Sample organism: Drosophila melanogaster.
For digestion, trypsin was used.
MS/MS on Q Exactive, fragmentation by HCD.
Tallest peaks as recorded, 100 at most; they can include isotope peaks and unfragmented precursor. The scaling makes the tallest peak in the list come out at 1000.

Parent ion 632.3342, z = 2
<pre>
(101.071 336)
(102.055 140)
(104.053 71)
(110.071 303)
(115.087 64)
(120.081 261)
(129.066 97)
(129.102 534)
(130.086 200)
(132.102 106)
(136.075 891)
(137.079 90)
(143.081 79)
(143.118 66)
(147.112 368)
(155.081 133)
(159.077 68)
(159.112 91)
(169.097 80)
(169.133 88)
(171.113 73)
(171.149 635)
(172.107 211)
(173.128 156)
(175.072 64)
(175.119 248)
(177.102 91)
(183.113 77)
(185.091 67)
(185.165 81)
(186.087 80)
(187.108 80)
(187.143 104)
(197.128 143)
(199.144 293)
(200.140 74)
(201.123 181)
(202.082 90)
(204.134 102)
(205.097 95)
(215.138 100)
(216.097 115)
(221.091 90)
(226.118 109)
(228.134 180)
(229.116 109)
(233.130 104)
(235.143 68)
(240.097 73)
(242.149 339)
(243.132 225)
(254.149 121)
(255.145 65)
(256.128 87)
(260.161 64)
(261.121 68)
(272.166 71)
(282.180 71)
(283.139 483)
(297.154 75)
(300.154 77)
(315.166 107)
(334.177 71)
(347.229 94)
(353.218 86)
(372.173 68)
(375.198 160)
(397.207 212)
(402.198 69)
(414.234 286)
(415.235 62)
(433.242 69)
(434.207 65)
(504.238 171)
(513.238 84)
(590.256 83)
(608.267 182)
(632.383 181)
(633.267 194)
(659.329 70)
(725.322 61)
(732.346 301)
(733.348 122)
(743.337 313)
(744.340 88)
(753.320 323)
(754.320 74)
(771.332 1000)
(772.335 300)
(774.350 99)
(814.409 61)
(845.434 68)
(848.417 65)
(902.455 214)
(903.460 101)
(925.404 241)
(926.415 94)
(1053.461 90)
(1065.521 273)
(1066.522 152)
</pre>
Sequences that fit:
#1 VVYGIVEEGGNK (very strong, 99%)
Modified residues: none | Formula: C56H90N14O19 | Precursor error: +2.5 ppm | Backbone bonds with an ion: 7 of 11 | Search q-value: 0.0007 | Species: Drosophila melanogaster | Measured neutral mass: 1262.654 Da | Order not shown by the fragments: V6-E7, G9-N11
Assigned peaks: {"102.06": "immonium E", "129.10": "y1-H2O+", "130.09": "y1-NH3+", "136.08": "immonium Y", "137.08": "immonium Y isotope", "147.11": "y1+", "171.15": "a2+", "199.14": "b2+", "334.18": "int(YGI)", "375.20": "y4+", "433.24": "int(VYGI)", "504.24": "y5+", "732.35": "y7+", "733.35": "y7+ isotope", "845.43": "y8+", "902.46": "y9+", "903.46": "y9+ isotope", "1065.52": "y10+", "1066.52": "y10+ isotope"}